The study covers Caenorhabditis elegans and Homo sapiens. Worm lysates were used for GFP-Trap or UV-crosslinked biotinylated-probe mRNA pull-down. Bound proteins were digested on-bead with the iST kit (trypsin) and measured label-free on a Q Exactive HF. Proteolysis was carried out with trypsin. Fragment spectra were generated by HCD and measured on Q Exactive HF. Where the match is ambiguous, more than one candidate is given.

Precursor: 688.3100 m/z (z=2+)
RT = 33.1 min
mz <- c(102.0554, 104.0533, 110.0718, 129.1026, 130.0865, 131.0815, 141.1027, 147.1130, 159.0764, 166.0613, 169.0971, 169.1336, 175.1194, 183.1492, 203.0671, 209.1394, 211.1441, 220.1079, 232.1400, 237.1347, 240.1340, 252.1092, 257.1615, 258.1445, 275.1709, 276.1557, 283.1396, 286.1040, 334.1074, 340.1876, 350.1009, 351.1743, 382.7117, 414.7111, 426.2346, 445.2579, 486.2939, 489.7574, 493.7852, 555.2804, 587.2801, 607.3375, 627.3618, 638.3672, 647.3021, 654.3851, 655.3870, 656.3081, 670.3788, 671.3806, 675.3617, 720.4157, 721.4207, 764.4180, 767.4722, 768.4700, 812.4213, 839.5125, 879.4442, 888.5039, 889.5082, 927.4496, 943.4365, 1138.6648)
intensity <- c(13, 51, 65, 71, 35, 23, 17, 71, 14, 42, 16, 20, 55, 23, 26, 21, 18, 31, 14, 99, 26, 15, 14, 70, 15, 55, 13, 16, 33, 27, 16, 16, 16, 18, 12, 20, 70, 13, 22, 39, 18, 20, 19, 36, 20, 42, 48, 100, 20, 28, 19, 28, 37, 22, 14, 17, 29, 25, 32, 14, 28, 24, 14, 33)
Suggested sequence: SDM[+15.9949]VDHQQLMR
P(correct): 0.99
Modifications: oxidation on M3
Formula: C54H90N18O20S2
Calculated mass: 1374.6020 Da
Precursor error: +2.5 ppm
Explained intensity: 24%
Bonds covered: 6 of 10
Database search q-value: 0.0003
Neutral mass: 1374.605 Da
Annotated peaks: 175.1194 y_1 | 675.3617 y_5 | 812.4213 y_6 | 927.4496 y_7 | 587.2801 y_9^2 | 203.0671 b_2 | 350.1009 b_3 | 555.2804 y_9-CH4SO^2 | 286.1040 b_3-CH4SO | 656.3081 parent-CH4SO^2 | 104.0533 Imm-M | 110.0718 Imm-H